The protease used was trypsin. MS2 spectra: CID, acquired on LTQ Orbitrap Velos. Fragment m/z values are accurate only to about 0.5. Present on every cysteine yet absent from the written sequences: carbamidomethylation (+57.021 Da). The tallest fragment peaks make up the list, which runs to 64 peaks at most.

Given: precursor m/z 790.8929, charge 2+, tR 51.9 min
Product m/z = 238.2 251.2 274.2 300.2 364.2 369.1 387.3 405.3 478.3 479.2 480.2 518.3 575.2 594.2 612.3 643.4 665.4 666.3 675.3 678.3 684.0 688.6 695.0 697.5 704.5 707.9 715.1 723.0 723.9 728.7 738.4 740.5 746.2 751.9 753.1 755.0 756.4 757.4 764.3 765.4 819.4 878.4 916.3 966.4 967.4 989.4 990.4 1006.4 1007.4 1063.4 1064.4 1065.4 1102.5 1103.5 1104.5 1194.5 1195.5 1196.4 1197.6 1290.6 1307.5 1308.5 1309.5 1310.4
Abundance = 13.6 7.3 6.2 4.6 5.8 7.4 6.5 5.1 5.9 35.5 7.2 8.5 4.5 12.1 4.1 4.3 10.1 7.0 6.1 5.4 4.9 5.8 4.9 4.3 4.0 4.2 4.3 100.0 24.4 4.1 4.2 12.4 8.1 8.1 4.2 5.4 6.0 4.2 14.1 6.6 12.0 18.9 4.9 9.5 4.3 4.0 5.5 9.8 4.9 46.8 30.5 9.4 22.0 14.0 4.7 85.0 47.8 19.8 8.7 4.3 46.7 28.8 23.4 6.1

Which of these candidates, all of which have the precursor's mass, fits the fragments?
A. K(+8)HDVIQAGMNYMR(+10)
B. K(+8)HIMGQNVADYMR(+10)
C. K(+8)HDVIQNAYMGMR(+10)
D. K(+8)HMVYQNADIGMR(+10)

Option B.

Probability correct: 99%
Peaks accounted for:
479.2: y3 +YMR(+10)
594.2: y4 +D
665.4: y5 +A
764.3: y6 +V
878.4: y7 +N
1006.4: y8 +Q
1063.4: y9 +G
1194.5: y10 +M
1307.5: y11 +I
723.0: y12²⁺ +H
274.2: b2 +K(+8)H
387.3: b3 +I
518.3: b4 +M
575.2: b5 +G
916.3: b8 +QNV
1102.5: b10 +AD
989.4: y8-NH3
1290.6: y11-NH3
675.3: a6
480.2: y3 13C
765.4: y6 13C
1007.4: y8 13C
1064.4: y9 13C
1103.5: b10 13C
1195.5: y10 13C
1308.5: y11 13C